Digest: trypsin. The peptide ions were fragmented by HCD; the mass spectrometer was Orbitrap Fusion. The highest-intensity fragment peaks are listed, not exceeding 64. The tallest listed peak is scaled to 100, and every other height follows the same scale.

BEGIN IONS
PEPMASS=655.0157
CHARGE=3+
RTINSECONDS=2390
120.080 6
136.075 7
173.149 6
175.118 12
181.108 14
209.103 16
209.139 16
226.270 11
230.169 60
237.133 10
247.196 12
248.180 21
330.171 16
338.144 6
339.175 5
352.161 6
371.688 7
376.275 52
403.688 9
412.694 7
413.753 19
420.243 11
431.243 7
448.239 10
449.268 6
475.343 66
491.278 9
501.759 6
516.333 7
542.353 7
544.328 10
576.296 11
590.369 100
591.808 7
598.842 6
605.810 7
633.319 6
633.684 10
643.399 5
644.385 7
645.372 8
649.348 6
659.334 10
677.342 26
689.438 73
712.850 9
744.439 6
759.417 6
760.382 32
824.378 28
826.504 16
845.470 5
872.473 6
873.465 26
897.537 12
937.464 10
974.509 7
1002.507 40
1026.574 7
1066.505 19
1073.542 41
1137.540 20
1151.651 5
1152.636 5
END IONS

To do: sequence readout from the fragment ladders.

The precursor's neutral mass is 1962.025 Da, given m/z 655.0157 and charge 3+.

We read the y series from the C-terminus, starting from water plus a proton (19.018):
y1 376.275: +357.257 = K(+229.16)
y2 475.343: +99.068 = V
y3 590.369: +115.026 = D
y4 689.438: +99.069 = V
y6 897.537: +208.099 = tentatively A + H, order unknown
y7 1026.574: +129.037 = E
From the last y ion up to MH+: 936.46 = a stretch of undetermined residues

b-ion ladder, read starting at the N-terminus, from a single proton (1.007):
b(n) 448.239: +447.232 = tentatively A + M(+15.99), or M + S, after taking off the terminal +229.16, order unknown
b(n) 576.296: +128.057 = Q
b(n) 677.342: +101.046 = T
b(n) 824.378: +147.036 = M(+15.99)
b(n) 937.464: +113.086 = L/I
b(n) 1066.505: +129.041 = E
b(n) 1137.540: +71.035 = A

b 1137.540 plus y 689.438 differs from the neutral mass plus two protons by 137.06 = H

Combined: <447.232>QTM(ox)LEAHVDVK(tmt). These steps give only the mass of each gap. Mass does not tell L from I, so L stands for either.

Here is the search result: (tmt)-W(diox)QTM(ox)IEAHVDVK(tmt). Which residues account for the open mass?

Gap 447.232 -> (tmt)-W(diox) (447.232)
The whole peptide comes to 1962.029 Da, against 1962.025 measured.

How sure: fairly confident, 90%
Ion assignments:
* 181.108 = int AH-CO
* 209.103 = int AH
* 209.139 = int HV-CO
* 230.169 = cleaved tag
* 237.133 = int HV
* 338.144 = int EAH
* 352.161 = int HVD
* 376.275 = y1
* 413.753 = y5^2+
* 420.243 = a1
* 448.239 = b1
* 449.268 = y6^2+
* 475.343 = y2
* 576.296 = b2
* 590.369 = y3
* 633.684 = parent-CH4SO^3+
* 659.334 = b3-H2O
* 677.342 = b3
* 689.438 = y4
* 760.382 = b4-CH4SO
* 824.378 = b4
* 873.465 = b5-CH4SO
* 897.537 = y6
* 937.464 = b5
* 1002.507 = b6-CH4SO
* 1026.574 = y7
* 1066.505 = b6
* 1073.542 = b7-CH4SO
* 1137.540 = b7